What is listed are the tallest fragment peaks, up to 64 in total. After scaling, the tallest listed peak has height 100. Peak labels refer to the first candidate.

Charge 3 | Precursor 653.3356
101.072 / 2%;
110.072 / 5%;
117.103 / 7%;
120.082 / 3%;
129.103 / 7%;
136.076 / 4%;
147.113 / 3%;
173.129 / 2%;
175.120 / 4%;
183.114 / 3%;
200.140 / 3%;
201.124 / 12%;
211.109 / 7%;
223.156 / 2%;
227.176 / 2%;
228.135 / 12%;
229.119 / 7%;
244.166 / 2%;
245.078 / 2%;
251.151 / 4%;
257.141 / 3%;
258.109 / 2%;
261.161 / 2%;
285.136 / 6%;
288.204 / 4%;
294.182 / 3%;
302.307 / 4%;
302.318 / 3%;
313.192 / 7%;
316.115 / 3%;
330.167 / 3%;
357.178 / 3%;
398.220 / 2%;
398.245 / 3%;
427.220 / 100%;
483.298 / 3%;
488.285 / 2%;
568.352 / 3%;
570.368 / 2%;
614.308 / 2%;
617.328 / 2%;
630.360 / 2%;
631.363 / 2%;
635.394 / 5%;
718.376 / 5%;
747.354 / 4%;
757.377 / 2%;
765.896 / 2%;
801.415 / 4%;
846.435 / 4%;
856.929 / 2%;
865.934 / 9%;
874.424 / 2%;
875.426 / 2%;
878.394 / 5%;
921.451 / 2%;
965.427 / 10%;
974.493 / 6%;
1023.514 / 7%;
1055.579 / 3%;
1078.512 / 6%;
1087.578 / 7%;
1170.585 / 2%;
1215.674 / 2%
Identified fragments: {"b2": 228.135, "y15++": 865.934, "y9": 1087.578, "b2-NH3": 211.109, "y8": 974.493, "y6": 718.376, "y14++": 801.415, "y2": 288.204, "y7": 846.435, "y1": 175.120, "a2": 200.140, "int(EAD)": 316.115, "b3": 357.178, "y15-H2O++": 856.929, "y13++": 765.896, "y5": 617.328, "immonium Q": 101.072, "y16-NH3++": 921.451, "y4": 488.285, "y13-NH3++": 757.377, "y10": 1215.674}
First choice: VQEADEAKLQQTEAELR (0.99)
Molecular formula: C81H136N24O32; Mass error: +5.0 ppm; Matched intensity: 25%; Backbone bonds with an ion: 12 of 16; Measured neutral mass: 1956.985 Da; Order not fixed by the main ion series: V1-Q2, D5-A7, A14-E15

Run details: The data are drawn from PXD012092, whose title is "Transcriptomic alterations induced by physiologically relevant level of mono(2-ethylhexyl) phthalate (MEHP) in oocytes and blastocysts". The sample was prepared from Bos taurus. Pooled oocytes lysed in 8 M urea, reduced, alkylated, trypsin digested, desalted on Oasis HLB; nanoAcquity UPLC with a T3 HSS C18 column and a 155 min gradient; Q Exactive HF, DDA Top20. Conditions of this sample: material: in vitro matured oocytes (pool of 200). The proteins underwent trypsin digestion.